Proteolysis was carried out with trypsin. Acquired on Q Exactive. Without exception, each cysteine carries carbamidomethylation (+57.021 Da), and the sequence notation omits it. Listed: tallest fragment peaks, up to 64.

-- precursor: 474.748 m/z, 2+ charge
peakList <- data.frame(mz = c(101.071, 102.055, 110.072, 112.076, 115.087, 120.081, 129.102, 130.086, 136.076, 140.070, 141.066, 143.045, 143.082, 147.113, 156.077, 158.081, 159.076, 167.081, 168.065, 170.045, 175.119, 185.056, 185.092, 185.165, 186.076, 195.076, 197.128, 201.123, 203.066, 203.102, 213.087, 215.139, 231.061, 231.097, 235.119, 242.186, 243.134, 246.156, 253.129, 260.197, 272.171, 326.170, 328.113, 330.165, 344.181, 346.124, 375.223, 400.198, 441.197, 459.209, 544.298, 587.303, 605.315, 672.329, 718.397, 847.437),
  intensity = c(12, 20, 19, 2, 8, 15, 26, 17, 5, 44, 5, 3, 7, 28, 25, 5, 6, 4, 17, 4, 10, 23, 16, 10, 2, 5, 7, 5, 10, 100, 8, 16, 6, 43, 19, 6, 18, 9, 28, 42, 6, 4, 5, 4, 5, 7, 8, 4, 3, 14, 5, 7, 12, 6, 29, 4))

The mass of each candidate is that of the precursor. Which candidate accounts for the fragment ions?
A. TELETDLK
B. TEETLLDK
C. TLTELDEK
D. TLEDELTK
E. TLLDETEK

A = TELETDLK.

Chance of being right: 0.99
Assigned peaks: immonium E = 102.055 | y1-H2O = 129.102 | y1-NH3 = 130.086 | y1 = 147.113 | a2 = 203.102 | b2-H2O = 213.087 | b2 = 231.097 | y2-H2O = 242.186 | y2 = 260.197 | b3-H2O = 326.170 | ETD-H2O internal = 328.113 | TDL internal = 330.165 | b3 = 344.181 | ETD internal = 346.124 | y3 = 375.223 | LETD internal = 459.209 | y5-H2O = 587.303 | y5 = 605.315 | y6 = 718.397 | y7 = 847.437